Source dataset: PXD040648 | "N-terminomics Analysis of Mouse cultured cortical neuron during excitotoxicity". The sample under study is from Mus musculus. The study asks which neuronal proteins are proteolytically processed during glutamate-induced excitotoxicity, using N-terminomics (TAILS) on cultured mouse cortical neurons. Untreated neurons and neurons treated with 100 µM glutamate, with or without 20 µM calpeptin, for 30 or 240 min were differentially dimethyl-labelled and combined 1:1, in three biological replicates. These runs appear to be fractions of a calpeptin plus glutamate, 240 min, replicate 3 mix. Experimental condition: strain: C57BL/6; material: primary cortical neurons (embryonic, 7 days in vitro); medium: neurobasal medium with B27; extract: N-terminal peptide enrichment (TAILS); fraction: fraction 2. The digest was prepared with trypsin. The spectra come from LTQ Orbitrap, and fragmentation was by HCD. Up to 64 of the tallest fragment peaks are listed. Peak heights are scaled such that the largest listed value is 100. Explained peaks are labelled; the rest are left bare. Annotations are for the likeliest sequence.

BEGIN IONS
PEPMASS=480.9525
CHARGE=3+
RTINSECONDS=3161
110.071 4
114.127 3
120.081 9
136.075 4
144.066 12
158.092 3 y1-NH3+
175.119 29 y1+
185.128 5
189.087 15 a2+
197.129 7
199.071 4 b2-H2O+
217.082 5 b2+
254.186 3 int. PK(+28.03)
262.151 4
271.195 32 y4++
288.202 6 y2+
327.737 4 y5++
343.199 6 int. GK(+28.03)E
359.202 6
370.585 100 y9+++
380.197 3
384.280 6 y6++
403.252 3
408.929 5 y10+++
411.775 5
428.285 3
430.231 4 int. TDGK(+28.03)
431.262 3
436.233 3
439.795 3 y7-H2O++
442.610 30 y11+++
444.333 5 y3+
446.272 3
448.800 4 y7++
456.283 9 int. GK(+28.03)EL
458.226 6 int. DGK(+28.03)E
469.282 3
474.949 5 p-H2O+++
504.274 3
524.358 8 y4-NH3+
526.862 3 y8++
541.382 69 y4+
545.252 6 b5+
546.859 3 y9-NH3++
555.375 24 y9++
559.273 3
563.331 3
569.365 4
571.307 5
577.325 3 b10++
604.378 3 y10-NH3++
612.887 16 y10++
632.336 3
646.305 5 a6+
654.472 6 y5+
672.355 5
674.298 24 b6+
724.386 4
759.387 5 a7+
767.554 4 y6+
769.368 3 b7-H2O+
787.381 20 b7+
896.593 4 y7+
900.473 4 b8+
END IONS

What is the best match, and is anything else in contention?
DTDGK(+28.03)ELLPK(+28.03)IR
Match probability: 90%